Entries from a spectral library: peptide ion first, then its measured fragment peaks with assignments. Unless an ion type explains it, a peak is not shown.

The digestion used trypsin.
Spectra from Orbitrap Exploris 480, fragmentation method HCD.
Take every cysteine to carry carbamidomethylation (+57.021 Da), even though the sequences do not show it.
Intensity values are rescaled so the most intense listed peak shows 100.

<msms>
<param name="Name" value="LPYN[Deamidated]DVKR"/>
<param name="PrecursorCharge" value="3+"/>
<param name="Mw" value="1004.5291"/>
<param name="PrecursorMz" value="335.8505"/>
<mz>175.119 632.337 201.645 795.400 136.076 398.204 303.215 259.156 517.307 446.729 402.281</mz>
<int>100 98 67 66 58 29 27 27 26 25 20</int>
<label>"y1+" "y5+" "y3++" "y6+" "imm Y" "y6++" "y2+" "y4++" "y4+" "y7++" "y3+"</label>
</msms>
P(correct): 99%